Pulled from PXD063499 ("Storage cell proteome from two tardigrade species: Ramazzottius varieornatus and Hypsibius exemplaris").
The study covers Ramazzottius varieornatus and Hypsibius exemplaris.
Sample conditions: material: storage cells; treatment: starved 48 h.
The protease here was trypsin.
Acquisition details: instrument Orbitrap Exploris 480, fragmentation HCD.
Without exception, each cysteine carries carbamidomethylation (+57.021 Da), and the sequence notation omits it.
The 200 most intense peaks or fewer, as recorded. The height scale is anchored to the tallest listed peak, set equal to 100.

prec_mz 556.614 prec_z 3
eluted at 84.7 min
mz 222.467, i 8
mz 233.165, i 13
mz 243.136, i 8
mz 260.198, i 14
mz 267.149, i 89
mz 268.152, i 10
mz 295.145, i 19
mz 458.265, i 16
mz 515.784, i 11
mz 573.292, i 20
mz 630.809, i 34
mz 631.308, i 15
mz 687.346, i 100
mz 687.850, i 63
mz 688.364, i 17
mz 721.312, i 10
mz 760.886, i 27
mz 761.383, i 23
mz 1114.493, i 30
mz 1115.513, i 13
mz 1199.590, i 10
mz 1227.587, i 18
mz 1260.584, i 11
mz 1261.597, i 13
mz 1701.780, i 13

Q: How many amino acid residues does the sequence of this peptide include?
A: A total of 13 residues.

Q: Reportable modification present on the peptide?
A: No, none to report.

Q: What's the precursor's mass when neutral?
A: Multiplying (m/z − 1.00728) by 3 gives a neutral mass of 1666.820 Da.

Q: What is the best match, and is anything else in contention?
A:
  FFLDDDERLEQIK (99%)

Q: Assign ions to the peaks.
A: [(687.346, "y11^2"), (267.149, "a2"), (687.850, "y11^2+i"), (630.809, "y10^2"), (760.886, "y12^2"), (761.383, "y12^2+i"), (573.292, "y9^2"), (295.145, "b2"), (458.265, "y7^2"), (631.308, "y10^2+i"), (260.198, "y2"), (1261.597, "y10+i"), (1260.584, "y10"), (515.784, "y8^2"), (268.152, "a2+i"), (243.136, "internal LE")]